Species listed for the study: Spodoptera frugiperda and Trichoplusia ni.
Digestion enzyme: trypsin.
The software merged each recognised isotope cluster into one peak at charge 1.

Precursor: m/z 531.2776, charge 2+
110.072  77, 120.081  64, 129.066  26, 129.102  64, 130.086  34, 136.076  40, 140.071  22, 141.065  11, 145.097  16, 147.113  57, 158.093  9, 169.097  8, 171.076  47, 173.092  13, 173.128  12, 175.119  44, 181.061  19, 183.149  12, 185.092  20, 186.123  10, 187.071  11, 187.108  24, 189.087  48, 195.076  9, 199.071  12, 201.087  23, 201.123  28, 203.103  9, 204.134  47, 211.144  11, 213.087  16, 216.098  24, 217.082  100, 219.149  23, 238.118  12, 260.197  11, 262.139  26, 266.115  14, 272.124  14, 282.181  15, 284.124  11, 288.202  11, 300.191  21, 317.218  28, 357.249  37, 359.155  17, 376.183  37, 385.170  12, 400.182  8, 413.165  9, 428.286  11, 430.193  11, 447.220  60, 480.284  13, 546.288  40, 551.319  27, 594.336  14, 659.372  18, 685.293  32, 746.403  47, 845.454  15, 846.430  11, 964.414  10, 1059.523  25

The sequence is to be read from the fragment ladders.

The precursor appears at m/z 531.2776 with charge 2+; its neutral mass is 1060.541 Da.

In the y series, reading runs from the C-terminus and begins at water plus a proton (19.018):
y1 147.113: +128.095 = K
y2 262.139: +115.026 = D
y3 376.183: +114.044 = N
y4 447.220: +71.037 = A
y5 546.288: +99.068 = V
y6 659.372: +113.084 = L/I
y7 746.403: +87.031 = S
From the last y ion to the whole peptide (MH+): 315.14 = residues left unassigned

These singly charged ions give only part of the sequence: (315.14 Da)SLVANDK. Leu and Ile weigh the same, so both are written L.

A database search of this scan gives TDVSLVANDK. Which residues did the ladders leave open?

The gap of 315.14 is TDV, calculated 315.143.
The whole peptide comes to 1060.540 Da, against 1060.541 measured.

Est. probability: 0.99
Identified fragments: 129.102 (y1-H2O); 130.086 (y1-NH3); 147.113 (y1); 189.087 (a2); 199.071 (b2-H2O); 217.082 (b2); 262.139 (y2); 282.181 (int VSL-H2O); 300.191 (int VSL); 359.155 (y3-NH3); 376.183 (y3); 385.170 (b4-H2O); 400.182 (int VAND); 430.193 (y4-NH3); 447.220 (y4); 546.288 (y5); 659.372 (y6); 746.403 (y7)